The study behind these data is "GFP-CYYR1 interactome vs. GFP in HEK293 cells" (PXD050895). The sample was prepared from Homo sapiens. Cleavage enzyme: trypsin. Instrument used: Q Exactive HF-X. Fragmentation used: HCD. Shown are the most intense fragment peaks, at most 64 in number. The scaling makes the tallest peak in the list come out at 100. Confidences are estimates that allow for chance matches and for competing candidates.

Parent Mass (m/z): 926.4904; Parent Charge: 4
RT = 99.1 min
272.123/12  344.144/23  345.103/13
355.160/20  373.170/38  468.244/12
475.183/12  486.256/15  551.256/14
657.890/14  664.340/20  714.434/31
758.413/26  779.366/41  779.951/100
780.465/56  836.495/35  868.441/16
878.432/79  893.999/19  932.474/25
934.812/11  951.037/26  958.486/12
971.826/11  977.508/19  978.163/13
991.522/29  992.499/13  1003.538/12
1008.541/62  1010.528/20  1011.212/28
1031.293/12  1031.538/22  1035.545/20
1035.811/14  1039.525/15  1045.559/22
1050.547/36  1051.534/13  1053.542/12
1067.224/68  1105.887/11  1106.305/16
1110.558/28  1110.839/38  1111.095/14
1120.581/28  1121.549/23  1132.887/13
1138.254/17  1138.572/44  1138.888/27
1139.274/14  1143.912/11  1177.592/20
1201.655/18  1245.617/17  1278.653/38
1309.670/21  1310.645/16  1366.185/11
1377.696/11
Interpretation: STTTIGLVQALGAHLYQNVFACVRQPSQGPTFGIK (0.90)
Formula: C166H264N46O48S; Calculated monoisotopic mass: 3701.9352 Da; Precursor mass error: -0.7 ppm; Cleavages seen: 10 of 34; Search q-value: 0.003; Organism: Homo sapiens; Measured neutral mass: 3701.932 Da; Order taken from the database: S1-I5, G6-L7, G12-A13, H14-L15, Y16-V19, F20-Q25, P26-K35
Identified fragments: 272.123 b3-H2O, 373.170 b4-H2O, 486.256 b5-H2O, 868.441 y16++, 934.812 y26+++, 977.508 y27+++, 1010.528 y28+++, 1031.538 y10, 1067.224 y30+++, 1120.581 y20++, 1245.617 y22++, 1309.670 y24++, 1366.185 y25++